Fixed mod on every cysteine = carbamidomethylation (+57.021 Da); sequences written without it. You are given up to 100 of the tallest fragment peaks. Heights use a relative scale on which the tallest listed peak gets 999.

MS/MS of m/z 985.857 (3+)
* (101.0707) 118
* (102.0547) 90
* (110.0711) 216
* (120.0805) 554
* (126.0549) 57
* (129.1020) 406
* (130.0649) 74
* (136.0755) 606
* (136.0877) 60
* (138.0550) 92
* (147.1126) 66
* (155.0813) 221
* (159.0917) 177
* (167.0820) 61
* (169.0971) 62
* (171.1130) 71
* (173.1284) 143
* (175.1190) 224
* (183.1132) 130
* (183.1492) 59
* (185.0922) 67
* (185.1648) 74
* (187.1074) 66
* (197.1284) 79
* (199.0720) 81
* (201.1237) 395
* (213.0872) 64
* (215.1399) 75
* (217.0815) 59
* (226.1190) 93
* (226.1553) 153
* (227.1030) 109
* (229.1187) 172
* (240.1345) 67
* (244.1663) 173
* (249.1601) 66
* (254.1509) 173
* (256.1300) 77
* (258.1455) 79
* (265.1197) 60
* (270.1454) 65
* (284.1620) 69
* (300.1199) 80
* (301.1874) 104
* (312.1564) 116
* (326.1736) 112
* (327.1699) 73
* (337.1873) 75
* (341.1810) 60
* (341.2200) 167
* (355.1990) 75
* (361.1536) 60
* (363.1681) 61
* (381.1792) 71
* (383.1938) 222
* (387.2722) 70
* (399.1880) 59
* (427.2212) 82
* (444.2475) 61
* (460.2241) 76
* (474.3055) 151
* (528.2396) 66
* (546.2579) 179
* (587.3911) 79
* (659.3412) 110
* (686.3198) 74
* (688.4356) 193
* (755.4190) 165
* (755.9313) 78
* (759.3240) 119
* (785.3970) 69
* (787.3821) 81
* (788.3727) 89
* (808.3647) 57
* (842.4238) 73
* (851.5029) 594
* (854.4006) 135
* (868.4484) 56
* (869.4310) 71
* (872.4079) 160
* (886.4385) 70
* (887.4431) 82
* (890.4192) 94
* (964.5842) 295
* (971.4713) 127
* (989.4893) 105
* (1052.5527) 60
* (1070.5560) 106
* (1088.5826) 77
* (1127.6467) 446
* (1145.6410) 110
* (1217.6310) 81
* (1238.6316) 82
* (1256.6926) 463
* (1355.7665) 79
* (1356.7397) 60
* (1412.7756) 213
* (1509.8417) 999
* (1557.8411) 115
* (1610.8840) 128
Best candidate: EVTSESGSIVVSGLTPGVEYIYTISVLR
Probability: 99%
PTMs: none
Formula: C132H215N31O45
Calculated monoisotopic mass: 2954.5488 Da
Share of listed intensity explained: 58%
Organism: Zalophus californianus
Order not fixed by the main ion series: E1-V2, T3-I9, V11-L14, V26-L27
Marked peaks: 175.1190 (y_1) | 387.2722 (y_3) | 474.3055 (y_4) | 587.3911 (y_5) | 688.4356 (y_6) | 851.5029 (y_7) | 964.5842 (y_8) | 1127.6467 (y_9) | 1256.6926 (y_10) | 1355.7665 (y_11) | 1412.7756 (y_12) | 1509.8417 (y_13) | 755.4190 (y_13++) | 1610.8840 (y_14) | 229.1187 (b_2) | 890.4192 (b_9) | 989.4893 (b_10) | 312.1564 (b_3-H2O) | 399.1880 (b_4-H2O) | 528.2396 (b_5-H2O) | 759.3240 (b_8-H2O) | 872.4079 (b_9-H2O) | 971.4713 (b_10-H2O) | 1070.5560 (b_11-H2O) | 102.0547 (a_1) | 201.1237 (a_2) | 155.0813 (internal PG) | 169.0971 (internal VS-H2O) | 171.1130 (internal GL) | 187.1074 (internal VS) | 197.1284 (internal LT-H2O) | 199.0720 (internal SE-H2O) | 215.1399 (internal LT) | 217.0815 (internal SE) | 240.1345 (internal GSI-H2O) | 254.1509 (internal PGV) | 256.1300 (internal TPG) | 258.1455 (internal GSI) | 265.1197 (internal YT) | 355.1990 (internal TPGV) | 383.1938 (internal PGVE) | 546.2579 (internal PGVEY) | 659.3412 (internal PGVEYI) | 136.0755 (Imm-Y)

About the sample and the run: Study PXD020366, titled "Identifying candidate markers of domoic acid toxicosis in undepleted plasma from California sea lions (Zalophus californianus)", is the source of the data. In terms of species, the sample is from Zalophus californianus. Experimental condition: material: plasma, undepleted. Enzyme: trypsin. Spectra from Orbitrap Fusion Lumos.